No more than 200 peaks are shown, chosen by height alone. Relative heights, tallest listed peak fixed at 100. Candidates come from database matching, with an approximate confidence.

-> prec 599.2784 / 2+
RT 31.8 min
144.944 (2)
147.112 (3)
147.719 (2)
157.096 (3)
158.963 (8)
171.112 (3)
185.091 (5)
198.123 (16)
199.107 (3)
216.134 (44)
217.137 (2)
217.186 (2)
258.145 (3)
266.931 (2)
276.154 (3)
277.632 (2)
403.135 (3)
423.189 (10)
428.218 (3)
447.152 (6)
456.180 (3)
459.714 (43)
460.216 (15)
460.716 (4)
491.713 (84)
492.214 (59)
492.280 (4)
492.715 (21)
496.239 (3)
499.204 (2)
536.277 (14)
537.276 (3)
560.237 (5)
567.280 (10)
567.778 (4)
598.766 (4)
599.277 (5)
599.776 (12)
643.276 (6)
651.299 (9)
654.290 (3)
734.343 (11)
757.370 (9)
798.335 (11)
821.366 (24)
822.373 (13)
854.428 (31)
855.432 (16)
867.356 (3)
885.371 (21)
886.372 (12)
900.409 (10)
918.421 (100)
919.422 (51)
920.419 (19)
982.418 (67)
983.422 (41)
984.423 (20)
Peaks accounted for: 147.112 y1 +K, 276.154 y2 +E, 423.189 y3 +M[+15.9949], 536.277 y4 +L, 651.299 y5 +D, 798.335 y6 +M[+15.9949], 885.371 y7 +S, 982.418 y8 +P, 491.713 y8^2+, 216.134 b2 +SK, 258.145 y2-H2O, 821.366 y7-CH4SO, 867.356 y7-H2O, 918.421 y8-CH4SO, 459.714 y8-CH4SO^2+, 198.123 b2-H2O, 199.107 b2-NH3, 567.280 parent-CH4SO^2+, 599.277 parent^2+, 157.096 int PS-CO, 185.091 int PS, 447.152 int PSM[+15.9949]D, 560.237 int PSM[+15.9949]DL, 217.137 b2 isotope, 460.216 y8-CH4SO^2+ isotope, 460.716 y8-CH4SO^2+ 2nd isotope, 492.214 y8^2+ isotope, 492.715 y8^2+ 2nd isotope, 537.276 y4 isotope, 567.778 parent-CH4SO^2+ isotope, 822.373 y7-CH4SO isotope, 886.372 y7 isotope, 919.422 y8-CH4SO isotope, 920.419 y8-CH4SO 2nd isotope, 983.422 y8 isotope, 984.423 y8 2nd isotope
ID: SKPSM[+15.9949]DLM[+15.9949]EK
Probability correct: 99%
PTMs: oxidation on M5 and oxidation on M8; Error: +0.4 ppm; Intensity explained: 84%; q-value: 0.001; Protein: McrA (mcrA, G3EKH7); Residues: 39-48; Observed mass: 1196.542 Da; Residues the ladder does not order: S1-K2

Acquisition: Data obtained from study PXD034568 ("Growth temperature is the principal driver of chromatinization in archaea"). Sample details: organism: Methanomassiliicoccus luminyensis; strain: DSM 25720; material: cells; extract: whole cell extract; time: 10 days growth. Proteolysis: trypsin. Precursors were fragmented using HCD; instrument: Q Exactive.